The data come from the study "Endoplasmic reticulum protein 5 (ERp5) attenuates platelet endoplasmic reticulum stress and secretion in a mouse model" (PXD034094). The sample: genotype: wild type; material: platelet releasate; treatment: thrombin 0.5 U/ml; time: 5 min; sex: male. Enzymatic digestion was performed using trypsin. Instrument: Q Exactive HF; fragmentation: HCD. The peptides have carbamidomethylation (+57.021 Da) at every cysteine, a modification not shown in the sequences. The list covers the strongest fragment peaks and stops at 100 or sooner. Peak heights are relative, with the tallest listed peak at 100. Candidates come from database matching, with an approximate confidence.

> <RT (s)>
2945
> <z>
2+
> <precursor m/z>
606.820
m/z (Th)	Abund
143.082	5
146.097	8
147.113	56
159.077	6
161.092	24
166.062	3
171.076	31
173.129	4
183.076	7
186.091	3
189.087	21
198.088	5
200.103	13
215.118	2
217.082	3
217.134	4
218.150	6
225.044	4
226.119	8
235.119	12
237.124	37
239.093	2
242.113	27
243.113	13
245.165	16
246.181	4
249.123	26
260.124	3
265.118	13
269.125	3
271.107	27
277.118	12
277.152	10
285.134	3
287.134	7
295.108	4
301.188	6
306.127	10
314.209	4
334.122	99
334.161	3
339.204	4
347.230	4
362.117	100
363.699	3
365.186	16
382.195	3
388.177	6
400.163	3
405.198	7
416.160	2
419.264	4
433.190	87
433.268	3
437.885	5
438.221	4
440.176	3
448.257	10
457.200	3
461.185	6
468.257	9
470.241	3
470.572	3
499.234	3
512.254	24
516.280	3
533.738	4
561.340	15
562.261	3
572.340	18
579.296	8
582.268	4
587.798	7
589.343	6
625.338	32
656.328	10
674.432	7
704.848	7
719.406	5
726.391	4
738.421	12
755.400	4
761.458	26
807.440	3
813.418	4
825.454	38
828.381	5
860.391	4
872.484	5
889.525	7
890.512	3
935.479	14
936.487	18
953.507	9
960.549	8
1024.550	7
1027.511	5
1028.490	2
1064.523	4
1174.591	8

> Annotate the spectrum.
y1 at 147.113, y2 at 218.150, y3 at 365.186, y4 at 512.254, y5 at 625.338, y6 at 738.421, y7 at 825.454, y8 at 953.507, y9 at 1024.550, b2 at 189.087, b3 at 260.124, y3-CH4SO at 301.188, y4-CH4SO at 448.257, y5-CH4SO at 561.340, y7-CH4SO at 761.458, y7-H2O at 807.440, y8-NH3 at 936.487, y8-H2O++ at 468.257, y9-CH4SO at 960.549, b2-H2O at 171.076, b3-H2O at 242.113, b5-H2O at 457.200, a2 at 161.092, internal SAQ-H2O at 269.125, internal SAQ at 287.134, internal SIL at 314.209

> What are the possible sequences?
TSAQSILFM[+15.9949]AK (99%)